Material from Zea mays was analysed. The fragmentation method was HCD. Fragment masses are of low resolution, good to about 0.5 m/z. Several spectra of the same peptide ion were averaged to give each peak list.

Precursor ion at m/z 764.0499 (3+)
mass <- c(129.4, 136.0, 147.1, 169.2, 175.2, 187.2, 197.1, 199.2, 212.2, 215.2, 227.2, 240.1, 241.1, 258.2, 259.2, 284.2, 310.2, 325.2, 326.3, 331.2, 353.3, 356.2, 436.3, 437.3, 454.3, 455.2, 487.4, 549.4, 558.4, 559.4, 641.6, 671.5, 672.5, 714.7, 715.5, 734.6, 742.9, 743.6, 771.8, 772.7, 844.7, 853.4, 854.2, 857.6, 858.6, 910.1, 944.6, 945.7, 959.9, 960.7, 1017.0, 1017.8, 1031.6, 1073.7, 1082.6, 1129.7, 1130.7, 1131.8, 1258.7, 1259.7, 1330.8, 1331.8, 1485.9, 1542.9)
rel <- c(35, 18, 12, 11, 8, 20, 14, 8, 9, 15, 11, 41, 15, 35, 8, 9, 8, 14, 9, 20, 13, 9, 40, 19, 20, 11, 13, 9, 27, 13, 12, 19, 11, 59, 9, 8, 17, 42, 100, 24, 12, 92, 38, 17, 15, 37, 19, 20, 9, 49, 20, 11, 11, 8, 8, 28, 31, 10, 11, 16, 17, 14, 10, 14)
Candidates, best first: {"EQITLYGPEEGQ[Deamidated]SWIARPSK": "99%"}
Modifications: deamidation on Q12 | Elemental formula: C102H156N26O34 | Theoretical neutral mass: 2289.1277 Da
Explained peaks:
mz,ion
147.1,y1
240.1,b2-18
258.2,b2
331.2,y3
353.3,b3-18
454.3,b4-18
487.4,y4
558.4,y5
559.4,y5 iso1
671.5,y6
672.5,y6 iso1
734.6,y13-18(2+)
743.6,y13(2+)
771.8,y14(2+)
853.4,y15(2+)
857.6,y7
910.1,y16(2+)
944.6,y8
960.7,y17(2+)
1017.0,y18(2+)
1031.6,b9
1073.7,y9
1130.7,y10
1131.8,y10 iso1
1259.7,y11
1485.9,y13
1542.9,y14